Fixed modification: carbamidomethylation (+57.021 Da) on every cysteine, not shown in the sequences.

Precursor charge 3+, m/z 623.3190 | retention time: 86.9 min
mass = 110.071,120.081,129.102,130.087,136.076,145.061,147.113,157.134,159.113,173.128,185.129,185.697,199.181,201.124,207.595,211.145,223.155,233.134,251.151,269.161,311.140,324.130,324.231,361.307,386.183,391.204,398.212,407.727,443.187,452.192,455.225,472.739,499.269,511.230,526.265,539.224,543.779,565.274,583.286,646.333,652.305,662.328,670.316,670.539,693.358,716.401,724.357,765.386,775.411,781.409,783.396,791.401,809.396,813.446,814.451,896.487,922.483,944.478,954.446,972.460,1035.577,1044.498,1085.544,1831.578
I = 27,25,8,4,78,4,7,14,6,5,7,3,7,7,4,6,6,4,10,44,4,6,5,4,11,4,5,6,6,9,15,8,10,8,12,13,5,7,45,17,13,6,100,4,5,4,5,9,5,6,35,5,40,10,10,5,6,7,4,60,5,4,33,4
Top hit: TFHIFYYLLSGAGEHL
Assignment confidence: 0.99
Modifications: none
Error: +2.5 ppm
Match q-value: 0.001
Protein: Myosin-9 (Myh9, Q8VDD5)
Protein positions: 273-288
Taxon: Mus musculus
Precursor neutral mass: 1866.935 Da
Peptide ends: one end was not made by the enzyme
Stretches of unproven order: T1-H3, G13-E14, H15-L16
Explained peaks: 670.316: y7 | 136.076: imm(Y) | 972.460: b7 | 583.286: y6 | 269.161: y2 | 809.396: b6 | 783.396: y8 | 1085.544: b8 | 110.071: imm(H) | 120.081: imm(F) | 646.333: b5 | 455.225: y4 | 652.305: y7-H2O | 526.265: y5 | 386.183: b3 | 499.269: b4 | 251.151: y2-H2O | 765.386: y8-H2O | 565.274: y6-H2O | 201.124: int LS | 781.409: a6 | 324.130: int GEH | 791.401: b6-H2O | 173.128: int LS-CO | 896.487: y9 | 954.446: b7-H2O | 145.061: int SG | 311.140: int FY

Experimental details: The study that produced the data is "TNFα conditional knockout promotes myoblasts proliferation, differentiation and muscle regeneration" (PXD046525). In terms of species, the sample is from Mus musculus. Sample details: material: primary myoblasts; genotype: floxed control (Tnf flox); time: 2 days differentiation; extract: nuclear protein fraction. Proteolytic enzyme: trypsin. The fragmentation method was HCD, and the measurements were made on Orbitrap Exploris 480.